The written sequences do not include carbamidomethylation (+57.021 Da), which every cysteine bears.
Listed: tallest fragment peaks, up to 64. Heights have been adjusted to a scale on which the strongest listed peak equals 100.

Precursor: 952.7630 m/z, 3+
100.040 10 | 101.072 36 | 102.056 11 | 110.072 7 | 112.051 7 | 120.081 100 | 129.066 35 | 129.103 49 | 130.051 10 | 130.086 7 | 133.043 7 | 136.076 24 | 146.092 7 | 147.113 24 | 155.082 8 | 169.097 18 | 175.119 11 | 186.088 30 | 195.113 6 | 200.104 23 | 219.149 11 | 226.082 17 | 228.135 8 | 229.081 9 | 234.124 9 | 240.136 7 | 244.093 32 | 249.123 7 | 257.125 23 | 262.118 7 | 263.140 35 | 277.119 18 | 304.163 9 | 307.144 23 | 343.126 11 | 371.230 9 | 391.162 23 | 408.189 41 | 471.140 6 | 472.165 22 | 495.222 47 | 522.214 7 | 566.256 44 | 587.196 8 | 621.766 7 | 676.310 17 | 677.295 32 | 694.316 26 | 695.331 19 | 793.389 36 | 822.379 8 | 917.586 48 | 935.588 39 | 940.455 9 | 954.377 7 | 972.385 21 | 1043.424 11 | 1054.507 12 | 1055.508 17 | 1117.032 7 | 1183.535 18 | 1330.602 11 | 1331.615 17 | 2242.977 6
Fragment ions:
y1	147.113
y2	307.144
y3	408.189
y4	495.222
y5	566.256
y6	694.316
y7	793.389
y8	940.455
y9	1054.507
y10	1183.535
y11	1330.602
b1	100.040
b2	229.081
b3	343.126
b4	472.165
b5	587.196
b8	972.385
b9	1043.424
b9²⁺	522.214
b11²⁺	621.766
y1-H2O	129.103
y1-NH3	130.086
y3-NH3	391.162
y6-H2O	676.310
y6-NH3	677.295
b8-H2O	954.377
int. AG	129.066
int. GQ	186.088
int. QA	200.104
int. EN-H2O	226.082
int. QV	228.135
int. NF-CO	234.124
int. EN	244.093
int. FE-CO	249.123
int. QAG	257.125
int. NF	262.118
int. FE	277.119
imm(Q)	101.072
imm(E)	102.056
imm(F)	120.081
imm(C(cam))	133.043
y11 iso1	1331.615
Candidate sequences: {"[Acetyl]-GENEDEKQAQAGQVFENFVQASTCK": "firm, 99%"}
Calculated mass: 2855.2668 Da
Explained intensity: 74%
Neutral mass: 2855.267 Da
Residues whose order the peaks leave open: E6-Q8, Q10-A11, G12-V14

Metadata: Taxon: Homo sapiens. Sample conditions: strain: primary human umbilical vein endothelial cells (HUVEC); material: cells; extract: nuclear protein fraction; treatment: untreated control; method: Q Exactive, data-dependent label-free. The digest was prepared with trypsin. Fragmentation was done with HCD.